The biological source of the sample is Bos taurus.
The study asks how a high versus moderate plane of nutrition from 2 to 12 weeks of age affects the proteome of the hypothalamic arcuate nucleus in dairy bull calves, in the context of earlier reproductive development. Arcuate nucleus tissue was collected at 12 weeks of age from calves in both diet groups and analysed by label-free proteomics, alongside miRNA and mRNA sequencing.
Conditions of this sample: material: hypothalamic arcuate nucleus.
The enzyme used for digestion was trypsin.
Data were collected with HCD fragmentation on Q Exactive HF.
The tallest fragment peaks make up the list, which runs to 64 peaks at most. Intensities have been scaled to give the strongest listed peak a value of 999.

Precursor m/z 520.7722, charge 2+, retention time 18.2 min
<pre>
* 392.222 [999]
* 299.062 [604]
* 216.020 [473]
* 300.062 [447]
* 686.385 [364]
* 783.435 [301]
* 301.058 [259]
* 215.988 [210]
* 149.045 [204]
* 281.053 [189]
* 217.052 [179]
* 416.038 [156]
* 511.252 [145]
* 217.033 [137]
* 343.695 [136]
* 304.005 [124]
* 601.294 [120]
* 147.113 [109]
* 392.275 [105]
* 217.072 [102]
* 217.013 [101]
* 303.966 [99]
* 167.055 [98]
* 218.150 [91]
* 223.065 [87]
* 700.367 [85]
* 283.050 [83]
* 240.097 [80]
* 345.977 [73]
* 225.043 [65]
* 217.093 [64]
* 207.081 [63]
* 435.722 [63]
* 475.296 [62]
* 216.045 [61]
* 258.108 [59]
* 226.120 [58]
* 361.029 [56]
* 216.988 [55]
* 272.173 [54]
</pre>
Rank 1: AGEPPGSQVAK
Reliability: 90%
Alternative assignments: none found
Mods: none; Calculated monoisotopic mass: 1039.5298 Da; Share of listed intensity explained: 31%; Taxon: Bos taurus
Assigned peaks: 147.113 y1; 218.150 y2; 686.385 y7; 343.695 y7(2+); 783.435 y8; 392.222 y8(2+); 258.108 b3; 240.097 b3-H2O